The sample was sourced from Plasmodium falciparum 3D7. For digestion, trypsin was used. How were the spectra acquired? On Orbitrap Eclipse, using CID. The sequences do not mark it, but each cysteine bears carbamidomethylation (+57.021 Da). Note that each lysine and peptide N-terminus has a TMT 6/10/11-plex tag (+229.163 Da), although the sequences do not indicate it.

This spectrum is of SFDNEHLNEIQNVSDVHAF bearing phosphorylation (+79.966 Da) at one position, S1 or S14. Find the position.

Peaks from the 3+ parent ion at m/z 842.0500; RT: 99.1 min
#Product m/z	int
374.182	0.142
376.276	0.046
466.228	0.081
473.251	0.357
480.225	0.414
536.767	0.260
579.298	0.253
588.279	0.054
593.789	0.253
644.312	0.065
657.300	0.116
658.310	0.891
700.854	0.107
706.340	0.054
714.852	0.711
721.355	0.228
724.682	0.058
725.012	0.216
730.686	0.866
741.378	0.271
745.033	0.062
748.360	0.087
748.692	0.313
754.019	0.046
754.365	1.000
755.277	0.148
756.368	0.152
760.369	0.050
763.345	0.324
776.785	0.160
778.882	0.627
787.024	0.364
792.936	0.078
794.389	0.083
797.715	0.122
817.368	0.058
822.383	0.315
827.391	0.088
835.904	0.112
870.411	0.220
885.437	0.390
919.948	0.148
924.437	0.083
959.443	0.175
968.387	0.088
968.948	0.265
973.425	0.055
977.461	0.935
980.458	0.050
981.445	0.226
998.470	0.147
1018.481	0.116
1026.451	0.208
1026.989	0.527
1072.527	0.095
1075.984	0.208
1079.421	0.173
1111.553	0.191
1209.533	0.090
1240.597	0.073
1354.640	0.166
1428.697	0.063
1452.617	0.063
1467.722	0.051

Site = S14; peptide = SFDNEHLNEIQNVS[Phospho]DVHAF. The assignment to S14 agrees with b9++ at 658.310, b10++ at 714.852 and b11++ at 778.882, while the assignment to S1 does not.

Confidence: high
Peaks accounted for:
- 977.461: b15-H3PO4++
- 658.310: b9++
- 714.852: b10++
- 778.882: b11++
- 1026.989: b16-H3PO4++
- 480.225: b6++
- 885.437: b13++
- 473.251: y4
- 822.383: b5
- 536.767: b7++
- 579.298: b3
- 593.789: b8++
- 870.411: y8-H3PO4
- 1075.984: b16++
- 1026.451: b15++
- 1111.553: y10-H3PO4
- 959.443: b6
- 1079.421: y9-NH3
- 1354.640: y12-H3PO4
- 756.368: y7-H3PO4
- 755.277: y6
- 919.948: b14-H3PO4++
- 998.470: y9-H3PO4
- 374.182: y3
- 657.300: y6-H3PO4
- 835.904: b12++
- 1072.527: b7
- 1209.533: y10
- 968.387: y8
- 827.391: b12-NH3++
- 924.437: y16-H3PO4++
- 794.389: a5
- 1240.597: y11-H3PO4
- 1428.697: b10
- 1452.617: y12
- 973.425: y16++
- 706.340: b10-NH3++
- 588.279: y5
- 1467.722: y13-H3PO4